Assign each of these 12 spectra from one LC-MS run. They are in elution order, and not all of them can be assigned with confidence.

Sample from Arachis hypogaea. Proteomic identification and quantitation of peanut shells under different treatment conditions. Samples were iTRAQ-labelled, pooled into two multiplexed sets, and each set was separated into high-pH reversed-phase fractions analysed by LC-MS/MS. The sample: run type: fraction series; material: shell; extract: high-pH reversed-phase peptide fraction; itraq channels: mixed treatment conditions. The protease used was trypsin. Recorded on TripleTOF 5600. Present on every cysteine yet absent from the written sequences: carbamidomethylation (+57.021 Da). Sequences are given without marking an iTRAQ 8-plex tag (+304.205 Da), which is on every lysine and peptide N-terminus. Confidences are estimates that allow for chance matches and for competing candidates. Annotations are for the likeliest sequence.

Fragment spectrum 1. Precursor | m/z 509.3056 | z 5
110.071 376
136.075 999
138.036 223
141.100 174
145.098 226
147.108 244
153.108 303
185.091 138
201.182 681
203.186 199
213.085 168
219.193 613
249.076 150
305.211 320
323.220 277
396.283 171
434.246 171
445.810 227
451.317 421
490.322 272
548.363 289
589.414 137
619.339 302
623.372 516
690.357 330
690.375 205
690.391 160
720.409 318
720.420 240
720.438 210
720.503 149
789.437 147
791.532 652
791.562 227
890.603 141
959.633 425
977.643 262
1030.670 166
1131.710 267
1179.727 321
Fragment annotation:
451.317 y1 +K
548.363 y2 +P
619.339 b3 +QAD
690.375 b4 +A
789.437 b5 +V
305.211 whole tag
Candidate sequences:
  QADAVPPVPSKPAQPK, fairly confident
Explained intensity: 14%
Measured neutral mass: 2541.492 Da
Order not fixed by the main ion series: Q1-D3, P6-Q14

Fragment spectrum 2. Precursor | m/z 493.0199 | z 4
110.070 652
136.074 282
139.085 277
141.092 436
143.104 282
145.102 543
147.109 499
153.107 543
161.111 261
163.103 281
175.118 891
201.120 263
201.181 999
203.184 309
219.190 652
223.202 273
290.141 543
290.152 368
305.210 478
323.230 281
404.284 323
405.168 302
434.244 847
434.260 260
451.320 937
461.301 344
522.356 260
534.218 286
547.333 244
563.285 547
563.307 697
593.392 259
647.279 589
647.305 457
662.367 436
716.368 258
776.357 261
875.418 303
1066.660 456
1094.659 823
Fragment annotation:
175.118 y1 +R
290.141 y2 +D
405.168 y3 +D
534.218 y4 +E
647.305 y5 +I
776.357 y6 +E
875.418 y7 +V
434.260 b1 +E
563.307 b2 +E
662.367 b3 +V
1094.659 b4 +K
Candidate sequences:
  EEVKVEIEDDR, confident
Explained intensity: 29%
Measured neutral mass: 1968.050 Da
Order not fixed by the main ion series: none

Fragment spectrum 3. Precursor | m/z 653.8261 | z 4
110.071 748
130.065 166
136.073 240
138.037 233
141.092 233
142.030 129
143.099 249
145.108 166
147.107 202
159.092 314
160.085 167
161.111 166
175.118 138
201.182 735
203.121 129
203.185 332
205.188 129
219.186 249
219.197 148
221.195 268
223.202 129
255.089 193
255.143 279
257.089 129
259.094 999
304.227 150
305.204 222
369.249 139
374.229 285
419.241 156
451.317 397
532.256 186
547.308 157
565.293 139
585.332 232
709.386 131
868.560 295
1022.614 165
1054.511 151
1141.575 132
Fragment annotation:
175.118 y1 +R
532.256 y4 +EMP
868.560 b2 +KM
1022.614 b4 +PG
585.332 b5++ +M[Oxidation]
255.143 y2-NH3
159.092 Imm-W
Candidate sequences:
  KMPGM[Oxidation]PGIDNDNWEMPR, leaning
  KM[Oxidation]PGMPGIDNDNWEMPR, doubtful
These differ only in where the modification sits.
Measured neutral mass: 2611.275 Da

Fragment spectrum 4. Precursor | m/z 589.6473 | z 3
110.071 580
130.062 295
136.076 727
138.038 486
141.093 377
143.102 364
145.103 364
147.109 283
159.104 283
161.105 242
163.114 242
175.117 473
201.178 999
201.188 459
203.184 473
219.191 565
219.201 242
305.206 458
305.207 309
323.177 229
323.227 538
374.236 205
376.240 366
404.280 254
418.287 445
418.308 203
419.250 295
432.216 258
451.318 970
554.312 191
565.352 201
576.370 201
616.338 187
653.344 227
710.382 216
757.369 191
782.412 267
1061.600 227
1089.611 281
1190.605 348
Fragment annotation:
175.117 y1 +R
419.250 b2 +GG
653.344 b4 +YA
782.412 b5 +E
136.076 Imm-Y
Candidate sequences:
  GGYAEILNVQENR, fairly confident
Explained intensity: 14%
Measured neutral mass: 1765.920 Da
Order not fixed by the main ion series: G1-G2, Y3-A4, I6-N12

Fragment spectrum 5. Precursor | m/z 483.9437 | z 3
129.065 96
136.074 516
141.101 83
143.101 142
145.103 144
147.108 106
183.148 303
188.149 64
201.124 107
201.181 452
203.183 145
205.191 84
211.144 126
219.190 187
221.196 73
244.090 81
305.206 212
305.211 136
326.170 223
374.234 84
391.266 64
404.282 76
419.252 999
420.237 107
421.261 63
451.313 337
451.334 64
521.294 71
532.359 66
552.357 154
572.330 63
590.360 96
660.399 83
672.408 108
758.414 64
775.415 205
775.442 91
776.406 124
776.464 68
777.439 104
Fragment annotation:
521.294 b2 +SE
305.211 whole tag
Candidate sequences:
  SEVTALLAEGR, tentative
Measured neutral mass: 1448.809 Da

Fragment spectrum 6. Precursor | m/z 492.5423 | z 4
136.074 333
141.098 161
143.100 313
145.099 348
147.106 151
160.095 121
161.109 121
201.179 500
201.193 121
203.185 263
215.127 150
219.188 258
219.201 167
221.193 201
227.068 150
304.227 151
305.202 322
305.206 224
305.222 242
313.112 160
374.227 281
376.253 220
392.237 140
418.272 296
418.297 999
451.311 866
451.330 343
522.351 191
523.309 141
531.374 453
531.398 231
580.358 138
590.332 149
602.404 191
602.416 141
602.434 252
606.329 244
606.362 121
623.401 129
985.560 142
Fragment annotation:
451.311 y1 +K
522.351 y2 +A
623.401 y3 +T
418.297 b1 +L
531.374 b2 +I
602.416 b3 +A
606.362 y3-NH3
985.560 b7-H2O
Candidate sequences:
  LIAAQDSLVETAK, confident
Explained intensity: 30%
Measured neutral mass: 1966.140 Da
Order not fixed by the main ion series: A4-E10

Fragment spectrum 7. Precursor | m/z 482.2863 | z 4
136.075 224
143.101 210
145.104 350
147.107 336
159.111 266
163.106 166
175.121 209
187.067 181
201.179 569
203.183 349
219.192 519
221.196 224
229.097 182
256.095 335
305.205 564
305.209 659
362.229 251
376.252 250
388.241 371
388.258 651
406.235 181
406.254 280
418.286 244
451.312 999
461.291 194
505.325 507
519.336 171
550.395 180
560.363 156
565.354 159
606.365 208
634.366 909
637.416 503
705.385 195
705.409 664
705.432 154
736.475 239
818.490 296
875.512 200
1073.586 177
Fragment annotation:
451.312 y1 +K
550.395 y2 +V
637.416 y3 +S
736.475 y4 +V
418.286 y5++ +V
406.254 b1 +T
505.325 b2 +V
634.366 b3 +E
705.409 b4 +A
818.490 b5 +I
875.512 b6 +G
1073.586 b8-H2O
606.365 a3
305.209 whole tag
Candidate sequences:
  TVEAIGESVVSVK, confident
Explained intensity: 45%
Measured neutral mass: 1925.116 Da
Order not fixed by the main ion series: E7-S8

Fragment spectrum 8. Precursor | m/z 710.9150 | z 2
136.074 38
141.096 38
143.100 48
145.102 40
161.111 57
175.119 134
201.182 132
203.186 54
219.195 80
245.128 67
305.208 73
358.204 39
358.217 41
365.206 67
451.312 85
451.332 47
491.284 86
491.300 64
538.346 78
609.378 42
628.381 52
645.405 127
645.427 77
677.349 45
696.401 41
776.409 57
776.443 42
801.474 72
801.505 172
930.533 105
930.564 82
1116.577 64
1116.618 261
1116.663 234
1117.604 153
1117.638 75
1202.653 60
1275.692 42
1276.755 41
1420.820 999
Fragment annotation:
175.119 y1 +R
645.405 y5
801.505 y7 +GV
930.533 y8 +E
491.284 b1 +W
677.349 b3 +EG
776.409 b4 +V
628.381 y5-NH3
1420.820 precursor
Candidate sequences:
  WEGVPFILR, confident
Explained intensity: 43%
Measured neutral mass: 1419.815 Da
Order not fixed by the main ion series: P5-L8

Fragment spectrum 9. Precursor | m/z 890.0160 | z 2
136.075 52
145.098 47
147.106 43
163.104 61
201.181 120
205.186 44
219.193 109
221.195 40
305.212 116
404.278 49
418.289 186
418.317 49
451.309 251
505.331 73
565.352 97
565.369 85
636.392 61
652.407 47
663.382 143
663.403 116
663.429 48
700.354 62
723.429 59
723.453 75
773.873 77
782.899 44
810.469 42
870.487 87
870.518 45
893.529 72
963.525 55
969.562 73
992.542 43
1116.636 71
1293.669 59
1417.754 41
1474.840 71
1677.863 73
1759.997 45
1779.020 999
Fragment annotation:
663.403 y3 +PDK
810.469 y4 +F
418.289 b1 +L
505.331 b2 +S
652.407 b3 +F
723.429 b4 +A
870.487 b5 +F
969.562 b6 +V
1116.636 b7 +F
1779.020 precursor
305.212 whole tag
Candidate sequences:
  LSFAFVFPDK, confident
Explained intensity: 48%
Measured neutral mass: 1778.017 Da
Order not fixed by the main ion series: P8-K10

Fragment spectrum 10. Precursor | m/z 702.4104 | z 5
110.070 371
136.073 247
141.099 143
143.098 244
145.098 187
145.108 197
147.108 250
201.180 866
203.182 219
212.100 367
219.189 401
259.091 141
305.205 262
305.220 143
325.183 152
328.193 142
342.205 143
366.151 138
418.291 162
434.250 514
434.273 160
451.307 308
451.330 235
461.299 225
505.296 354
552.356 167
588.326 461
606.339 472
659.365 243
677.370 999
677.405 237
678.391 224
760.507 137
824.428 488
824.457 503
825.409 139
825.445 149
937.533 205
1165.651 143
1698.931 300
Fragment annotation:
552.356 y2 +TK
1698.931 y12
434.250 b1 +E
505.296 b2 +A
606.339 b3 +T
677.370 b4 +A
824.457 b5 +F
937.533 b6 +L
1165.651 b8 +LD
588.326 b3-H2O
659.365 b4-H2O
110.070 Imm-H
Candidate sequences:
  EATAFLLDVLKPNLPEHAFLQTK, fairly confident
Explained intensity: 41%
Measured neutral mass: 3507.016 Da
Order not fixed by the main ion series: L7-D8, V9-K11, P12-Q21, T22-K23

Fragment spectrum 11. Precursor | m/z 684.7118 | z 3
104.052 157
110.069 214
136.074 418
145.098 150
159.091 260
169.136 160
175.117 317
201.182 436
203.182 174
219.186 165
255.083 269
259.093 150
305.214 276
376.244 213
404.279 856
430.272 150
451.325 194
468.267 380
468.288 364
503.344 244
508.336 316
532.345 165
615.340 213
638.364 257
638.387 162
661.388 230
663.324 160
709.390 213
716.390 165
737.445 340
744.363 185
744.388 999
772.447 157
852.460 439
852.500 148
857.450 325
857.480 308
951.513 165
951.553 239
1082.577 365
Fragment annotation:
175.117 y1 +R
430.272 y4 +AAI
638.364 y6 +AH
737.445 y7 +V
852.460 y8 +D
951.553 y9 +V
1082.577 y10 +M
468.267 b1 +Y
615.340 b2 +F
744.388 b3 +E
857.480 b4 +I
716.390 a3
104.052 Imm-M
110.069 Imm-H
136.074 Imm-Y
Candidate sequences:
  YFEIIMVDVAHAAIR, confident
Explained intensity: 45%
Measured neutral mass: 2051.114 Da
Order not fixed by the main ion series: A10-H11, A12-I14

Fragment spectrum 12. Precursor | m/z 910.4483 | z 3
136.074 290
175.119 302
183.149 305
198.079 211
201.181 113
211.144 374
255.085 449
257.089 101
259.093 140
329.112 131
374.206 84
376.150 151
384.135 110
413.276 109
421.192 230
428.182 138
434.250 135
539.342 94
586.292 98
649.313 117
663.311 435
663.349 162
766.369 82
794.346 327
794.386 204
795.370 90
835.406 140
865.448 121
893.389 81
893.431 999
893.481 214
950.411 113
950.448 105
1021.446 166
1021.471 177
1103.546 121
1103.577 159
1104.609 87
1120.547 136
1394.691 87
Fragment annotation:
175.119 y1 +R
421.192 y3 +MD
649.313 y5 +LD
835.406 y7 +SV
950.411 y8 +D
1021.471 y9 +A
1120.547 y10 +V
434.250 b1 +E
794.386 b4 +NDM
893.431 b5 +V
1103.577 b7 +PL
865.448 a5
374.206 PLY internal
136.074 Imm-Y
Candidate sequences:
  ENDMVPLYETLVADSVLDMDR, fairly confident
Explained intensity: 42%
Measured neutral mass: 2728.323 Da
Order not fixed by the main ion series: N2-M4, P6-L7, Y8-L11, S15-V16, L17-D18, M19-D20